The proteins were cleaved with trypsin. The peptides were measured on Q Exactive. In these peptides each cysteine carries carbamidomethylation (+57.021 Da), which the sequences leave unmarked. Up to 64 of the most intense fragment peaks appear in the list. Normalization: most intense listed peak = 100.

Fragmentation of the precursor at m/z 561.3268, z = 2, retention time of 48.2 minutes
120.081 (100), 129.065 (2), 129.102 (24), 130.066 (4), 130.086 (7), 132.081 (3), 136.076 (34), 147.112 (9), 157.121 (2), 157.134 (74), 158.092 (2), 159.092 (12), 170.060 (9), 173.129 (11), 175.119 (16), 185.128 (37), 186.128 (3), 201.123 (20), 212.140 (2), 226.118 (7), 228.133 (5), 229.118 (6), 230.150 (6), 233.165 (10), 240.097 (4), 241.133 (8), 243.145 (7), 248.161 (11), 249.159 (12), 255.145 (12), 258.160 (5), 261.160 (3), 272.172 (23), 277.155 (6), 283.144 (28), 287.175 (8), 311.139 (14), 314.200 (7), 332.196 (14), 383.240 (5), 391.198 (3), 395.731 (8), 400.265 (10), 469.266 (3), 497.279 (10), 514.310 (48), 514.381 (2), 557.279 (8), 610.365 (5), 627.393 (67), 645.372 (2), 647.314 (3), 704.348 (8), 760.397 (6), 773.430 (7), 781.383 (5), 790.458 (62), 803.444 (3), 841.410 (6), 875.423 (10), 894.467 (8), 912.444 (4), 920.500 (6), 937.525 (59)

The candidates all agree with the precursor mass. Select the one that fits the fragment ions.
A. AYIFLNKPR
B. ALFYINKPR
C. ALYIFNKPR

Which one? B, ALFYINKPR. How many b and y ions match? 6 for A, 12 for B and 7 for C.

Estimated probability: 99%
Fragment matches: 175.12 [y1], 272.17 [y2], 400.27 [y3], 514.31 [y4], 627.39 [y5], 314.20 [y5 2+], 790.46 [y6], 395.73 [y6 2+], 937.53 [y7], 469.27 [y7 2+], 185.13 [b2], 332.20 [b3], 158.09 [y1-NH3], 255.15 [y2-NH3], 383.24 [y3-NH3], 497.28 [y4-NH3], 610.37 [y5-NH3], 773.43 [y6-NH3], 920.50 [y7-NH3], 157.13 [a2], 228.13 [IN internal], 233.17 [LF-CO internal], 243.15 [NK internal], 249.16 [YI-CO internal], 261.16 [LF internal], 277.16 [YI internal], 283.14 [FY-CO internal], 311.14 [FY internal], 391.20 [YIN internal], 120.08 [F immonium], 136.08 [Y immonium]